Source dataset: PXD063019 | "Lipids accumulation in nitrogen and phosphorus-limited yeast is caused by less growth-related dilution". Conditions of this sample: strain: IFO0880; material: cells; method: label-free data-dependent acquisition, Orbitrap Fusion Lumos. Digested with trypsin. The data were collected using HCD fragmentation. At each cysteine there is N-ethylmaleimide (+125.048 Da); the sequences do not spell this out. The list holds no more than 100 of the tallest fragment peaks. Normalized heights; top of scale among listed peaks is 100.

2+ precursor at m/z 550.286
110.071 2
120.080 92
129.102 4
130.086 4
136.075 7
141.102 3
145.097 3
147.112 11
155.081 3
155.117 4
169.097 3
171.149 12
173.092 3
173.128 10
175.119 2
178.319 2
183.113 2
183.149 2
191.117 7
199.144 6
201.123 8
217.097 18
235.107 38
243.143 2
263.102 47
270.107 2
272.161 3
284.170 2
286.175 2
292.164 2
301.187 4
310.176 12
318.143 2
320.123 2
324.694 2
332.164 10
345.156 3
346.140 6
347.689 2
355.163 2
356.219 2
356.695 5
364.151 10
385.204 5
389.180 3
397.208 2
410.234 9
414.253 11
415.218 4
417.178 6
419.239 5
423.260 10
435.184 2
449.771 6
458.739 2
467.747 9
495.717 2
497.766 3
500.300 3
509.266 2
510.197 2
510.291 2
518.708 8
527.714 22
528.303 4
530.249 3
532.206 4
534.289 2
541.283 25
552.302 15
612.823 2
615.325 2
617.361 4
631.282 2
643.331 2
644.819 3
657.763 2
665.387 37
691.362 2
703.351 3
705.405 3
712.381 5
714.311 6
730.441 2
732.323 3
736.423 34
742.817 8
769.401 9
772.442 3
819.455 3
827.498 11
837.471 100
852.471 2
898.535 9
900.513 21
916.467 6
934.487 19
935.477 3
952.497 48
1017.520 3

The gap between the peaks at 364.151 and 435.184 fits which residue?
The residue matching the gap of 71.033 is alanine (A), residue mass 71.037.

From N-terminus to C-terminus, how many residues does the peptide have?
The peptide is 9 residues long.

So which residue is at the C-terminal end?
K (lysine).

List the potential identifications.
FDTALELYK
Confidence: high

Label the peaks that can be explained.
  120.08 F immonium
  129.10 y(1)-H2O
  130.09 y(1)-NH3
  136.08 Y immonium
  145.10 int. TA-CO
  147.11 y(1)
  155.08 int. TA-H2O
  173.09 int. TA
  235.11 a(2)
  263.10 b(2)
  286.18 int. TAL
  292.16 y(2)-H2O
  310.18 y(2)
  346.14 b(3)-H2O
  356.22 int. LEL
  364.15 b(3)
  410.23 y(7)-H2O^2+
  415.22 int. TALE
  417.18 b(4)-H2O
  419.24 y(7)^2+
  423.26 y(3)
  435.18 b(4)
  467.75 y(8)-H2O^2+
  534.29 y(4)-H2O
  541.28 precursor-H2O^2+
  552.30 y(4)
  665.39 y(5)
  736.42 y(6)
  819.46 y(7)-H2O
  837.47 y(7)
  934.49 y(8)-H2O
  935.48 y(8)-NH3
  952.50 y(8)

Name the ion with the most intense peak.
Assignment for m/z 837.471: y(7), i.e. the last 7 residues (TALELYK), charge 1+.

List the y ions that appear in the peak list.
y1, y2, y3, y4, y5, y6, y7 and y8.

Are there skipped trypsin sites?
Missed sites: 0.

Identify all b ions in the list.
b2, b3 and b4.